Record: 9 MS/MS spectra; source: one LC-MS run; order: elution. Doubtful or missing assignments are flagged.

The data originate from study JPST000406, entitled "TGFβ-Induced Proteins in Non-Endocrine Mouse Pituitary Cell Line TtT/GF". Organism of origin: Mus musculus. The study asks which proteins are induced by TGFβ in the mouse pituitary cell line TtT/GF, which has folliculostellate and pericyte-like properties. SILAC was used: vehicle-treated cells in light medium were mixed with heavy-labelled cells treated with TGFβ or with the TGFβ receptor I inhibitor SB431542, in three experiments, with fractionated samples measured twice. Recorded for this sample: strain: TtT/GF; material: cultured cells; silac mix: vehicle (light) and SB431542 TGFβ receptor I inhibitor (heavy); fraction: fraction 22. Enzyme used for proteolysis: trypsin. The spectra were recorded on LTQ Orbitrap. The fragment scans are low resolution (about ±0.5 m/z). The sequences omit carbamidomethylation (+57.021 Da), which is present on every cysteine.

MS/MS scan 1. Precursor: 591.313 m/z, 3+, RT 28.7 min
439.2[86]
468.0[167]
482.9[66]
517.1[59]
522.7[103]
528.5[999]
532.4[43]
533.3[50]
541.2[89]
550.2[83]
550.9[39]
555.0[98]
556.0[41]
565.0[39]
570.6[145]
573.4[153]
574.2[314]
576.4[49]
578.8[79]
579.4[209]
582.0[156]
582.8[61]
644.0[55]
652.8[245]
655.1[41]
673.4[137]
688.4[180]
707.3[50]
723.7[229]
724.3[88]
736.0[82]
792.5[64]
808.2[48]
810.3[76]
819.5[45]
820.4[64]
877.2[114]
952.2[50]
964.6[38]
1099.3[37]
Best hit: TSHAAPAATSGFVGAVGHK(+6)
Chance of being right: 0.99
Lower-ranked matches: none
Matched intensity: 61% | Protein: Peroxisomal multifunctional enzyme type 2 (Hsd17b4, P51660) | Stretches of unproven order: T1-S2, P6-A8, S10-G11, A15-H18
Fragment matches:
- 528.5: y17+++
- 574.2: y6
- 652.8: y14++
- 723.7: y16++
- 688.4: y15++
- 468.0: b5 or b11-H2O++
- 673.4: y7
- 439.2: y9++ or b10-H2O++
- 550.2: b12++
- 810.3: b18++
- 792.5: y17++
- 820.4: y8
- 517.1: y5
- 707.3: b8
- 533.3: y11++
- 808.2: b9
- 964.6: y10

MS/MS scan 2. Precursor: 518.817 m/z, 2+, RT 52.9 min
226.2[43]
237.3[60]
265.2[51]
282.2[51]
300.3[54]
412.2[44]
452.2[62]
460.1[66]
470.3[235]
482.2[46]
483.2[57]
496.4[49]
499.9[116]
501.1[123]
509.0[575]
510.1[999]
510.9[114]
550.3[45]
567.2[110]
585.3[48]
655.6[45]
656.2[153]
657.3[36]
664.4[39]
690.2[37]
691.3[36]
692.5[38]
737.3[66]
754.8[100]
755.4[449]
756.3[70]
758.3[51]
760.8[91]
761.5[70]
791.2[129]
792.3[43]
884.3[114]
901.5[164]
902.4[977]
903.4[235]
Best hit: K(+6)FVADGIFK(+6)
Chance of being right: 0.99
Lower-ranked matches: none
Matched intensity: 61% | Protein: Small ribosomal subunit protein uS3 (Rps3, P62908) | Stretches of unproven order: G6-I7
Fragment matches:
- 510.1: p-H2O++
- 902.4: y8
- 755.4: y7
- 903.4: y8 isotope
- 470.3: y4
- 656.2: y6
- 884.3: b8
- 567.2: b5
- 756.3: y7 isotope
- 300.3: y2
- 265.2: b2-NH3
- 585.3: y5
- 550.3: b5-NH3
- 657.3: y6 isotope

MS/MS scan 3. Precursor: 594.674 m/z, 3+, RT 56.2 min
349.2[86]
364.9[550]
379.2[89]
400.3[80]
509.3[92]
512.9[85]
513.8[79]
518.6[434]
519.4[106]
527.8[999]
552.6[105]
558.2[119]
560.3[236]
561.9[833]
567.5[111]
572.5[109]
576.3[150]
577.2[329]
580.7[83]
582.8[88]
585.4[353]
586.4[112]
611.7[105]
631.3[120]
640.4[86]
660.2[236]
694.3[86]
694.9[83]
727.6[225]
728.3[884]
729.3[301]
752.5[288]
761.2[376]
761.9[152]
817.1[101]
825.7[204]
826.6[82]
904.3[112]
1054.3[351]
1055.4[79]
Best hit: MEK(+6)PPAPPSLPAGPPGVK(+6)
Chance of being right: 0.99
Lower-ranked matches: none
Matched intensity: 59% | Protein: Splicing factor 3A subunit 2 (Sf3a2, Q62203) | Stretches of unproven order: M1-E2, P4-A6, P8-L10, P14-K18
Fragment matches:
- 527.8: b10++
- 728.3: y8
- 561.9: y12++
- 364.9: y8++
- 761.2: y16++
- 729.3: y8 isotope
- 752.5: y16-H2O++
- 660.2: b6
- 560.3: y6
- 576.3: b11++
- 631.3: y7
- 611.7: b12++
- 379.2: b7++
- 694.3: y15++
- 640.4: b13++

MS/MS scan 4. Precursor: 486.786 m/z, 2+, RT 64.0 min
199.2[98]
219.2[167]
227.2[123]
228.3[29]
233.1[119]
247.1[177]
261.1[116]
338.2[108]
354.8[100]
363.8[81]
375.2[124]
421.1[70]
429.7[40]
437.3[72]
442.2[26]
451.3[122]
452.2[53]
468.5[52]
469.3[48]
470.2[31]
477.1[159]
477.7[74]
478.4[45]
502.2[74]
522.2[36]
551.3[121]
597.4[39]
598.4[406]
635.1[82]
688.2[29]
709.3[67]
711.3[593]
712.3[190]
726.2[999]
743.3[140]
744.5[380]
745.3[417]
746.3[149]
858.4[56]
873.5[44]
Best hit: VFQFLNAK(+6)
Chance of being right: 0.99
Lower-ranked matches: none
Matched intensity: 42% | Protein: Large ribosomal subunit protein eL24 (Rpl24, Q8BP67) | Stretches of unproven order: N6-K8
Fragment matches:
- 726.2: y6
- 598.4: y5
- 247.1: b2
- 219.2: a2
- 375.2: b3
- 451.3: y4
- 338.2: y3
- 363.8: y6++
- 477.7: p-H2O++
- 437.3: y7++
- 709.3: y6-NH3
- 873.5: y7
- 522.2: b4

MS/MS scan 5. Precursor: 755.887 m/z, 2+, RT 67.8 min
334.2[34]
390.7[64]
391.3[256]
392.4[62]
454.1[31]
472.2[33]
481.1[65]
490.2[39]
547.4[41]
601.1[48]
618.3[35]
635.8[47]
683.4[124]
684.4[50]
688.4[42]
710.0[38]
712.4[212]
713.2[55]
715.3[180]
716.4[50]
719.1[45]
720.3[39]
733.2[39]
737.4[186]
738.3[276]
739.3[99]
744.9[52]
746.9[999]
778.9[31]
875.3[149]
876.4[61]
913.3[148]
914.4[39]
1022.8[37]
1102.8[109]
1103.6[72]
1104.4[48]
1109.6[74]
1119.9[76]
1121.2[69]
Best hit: QCLSFCPAGVPIR(+6)
Chance of being right: 0.99
Lower-ranked matches: none
Matched intensity: 45% | Protein: Lymphocyte antigen 6C1 (Ly6c1, P0CW02) | Stretches of unproven order: Q1-L3, S4-C6, P7-A8, P11-R13
Fragment matches:
- 746.9: p-H2O++
- 391.3: y3
- 715.3: y7
- 875.3: y8 or b7-H2O
- 1109.6: y10
- 392.4: y3 isotope
- 716.4: y7 isotope
- 547.4: y5
- 490.2: y4
- 472.2: b4-NH3

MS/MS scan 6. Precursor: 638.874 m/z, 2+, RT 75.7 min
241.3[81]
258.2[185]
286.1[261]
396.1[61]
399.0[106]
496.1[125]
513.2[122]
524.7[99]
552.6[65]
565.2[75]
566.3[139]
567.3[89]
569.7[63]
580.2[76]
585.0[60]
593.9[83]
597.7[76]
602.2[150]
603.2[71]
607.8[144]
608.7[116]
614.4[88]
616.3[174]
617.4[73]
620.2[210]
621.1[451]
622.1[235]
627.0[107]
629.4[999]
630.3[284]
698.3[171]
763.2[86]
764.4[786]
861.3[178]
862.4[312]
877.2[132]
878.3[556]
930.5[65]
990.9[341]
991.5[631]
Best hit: WVINPSGGLISK(+6)
Chance of being right: 0.65
Lower-ranked matches: none
Fragment matches:
- 629.4: p-H2O++
- 764.4: y8
- 991.5: y10
- 878.3: y9
- 286.1: b2
- 258.2: a2
- 861.3: y9-NH3
- 496.1: b4-NH3 or y10++
- 513.2: b4

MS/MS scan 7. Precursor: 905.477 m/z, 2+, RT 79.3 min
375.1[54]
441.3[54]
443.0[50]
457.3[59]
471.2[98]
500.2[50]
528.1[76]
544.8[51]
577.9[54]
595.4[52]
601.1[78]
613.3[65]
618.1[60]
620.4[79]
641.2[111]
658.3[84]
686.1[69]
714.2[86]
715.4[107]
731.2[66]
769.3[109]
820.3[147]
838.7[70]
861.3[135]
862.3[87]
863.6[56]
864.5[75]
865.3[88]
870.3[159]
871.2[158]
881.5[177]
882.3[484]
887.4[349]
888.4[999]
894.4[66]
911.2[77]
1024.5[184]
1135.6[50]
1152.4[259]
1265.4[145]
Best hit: LGPNYLQIPVNCPYR(+6)
Chance of being right: 0.99
Lower-ranked matches: none
Matched intensity: 40% | Stretches of unproven order: L1-G2, P3-Y5, P9-N11, P13-R15
Fragment matches:
- 882.3: b8-NH3
- 1152.4: y9
- 1024.5: y8
- 881.5: b8-H2O
- 820.3: y13++
- 1265.4: y10
- 641.2: b6-NH3
- 769.3: b7-NH3
- 658.3: b6
- 601.1: y4
- 911.2: y7
- 528.1: b5-NH3
- 894.4: y7-NH3
- 441.3: y3
- 1135.6: y9-NH3

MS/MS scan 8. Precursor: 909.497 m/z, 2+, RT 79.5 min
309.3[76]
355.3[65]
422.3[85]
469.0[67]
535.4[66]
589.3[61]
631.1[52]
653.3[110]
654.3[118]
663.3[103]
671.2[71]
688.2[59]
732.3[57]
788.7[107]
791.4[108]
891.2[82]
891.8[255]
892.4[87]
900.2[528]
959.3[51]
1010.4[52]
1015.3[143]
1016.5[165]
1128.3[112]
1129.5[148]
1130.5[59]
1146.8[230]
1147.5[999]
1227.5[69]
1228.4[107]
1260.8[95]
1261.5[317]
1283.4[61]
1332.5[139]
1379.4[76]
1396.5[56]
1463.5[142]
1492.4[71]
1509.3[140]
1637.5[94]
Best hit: QLIMANPQMQQLIQR(+6)
Chance of being right: 0.99
Lower-ranked matches: none
Matched intensity: 69% | Stretches of unproven order: Q1-L2, P7-M9
Fragment matches:
- 1147.5: y9
- 900.2: p-H2O++
- 1261.5: y10
- 1129.5: y9-H2O
- 1463.5: y12
- 1332.5: y11
- 654.3: b6-NH3
- 653.3: b6-H2O
- 791.4: y6
- 788.7: y13++
- 663.3: y5
- 1637.5: b14
- 422.3: y3
- 1379.4: b12-NH3
- 309.3: y2
- 671.2: b6
- 1492.4: b13-NH3
- 469.0: b4-NH3
- 535.4: y4
- 355.3: b3
- 1283.4: b11
- 732.3: y12++
- 1396.5: b12
- 631.1: y10++
- 1010.4: b9-NH3

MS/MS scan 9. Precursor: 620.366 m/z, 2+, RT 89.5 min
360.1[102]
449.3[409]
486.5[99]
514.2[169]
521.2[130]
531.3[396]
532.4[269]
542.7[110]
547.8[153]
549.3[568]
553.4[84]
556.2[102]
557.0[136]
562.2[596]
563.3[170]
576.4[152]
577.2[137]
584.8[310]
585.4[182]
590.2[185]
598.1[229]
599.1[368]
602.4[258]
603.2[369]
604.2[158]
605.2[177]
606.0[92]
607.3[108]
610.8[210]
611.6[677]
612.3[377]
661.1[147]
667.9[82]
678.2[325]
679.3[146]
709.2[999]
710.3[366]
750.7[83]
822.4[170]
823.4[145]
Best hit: GVNFLFPIQAK(+6)
Chance of being right: 0.55
Lower-ranked matches: none
Fragment matches:
- 709.2: y6
- 562.2: y5
- 531.3: b5
- 710.3: y6 isotope
- 678.2: b6
- 822.4: y7
- 563.3: y5 isotope
- 514.2: b5-NH3
- 679.3: b6 isotope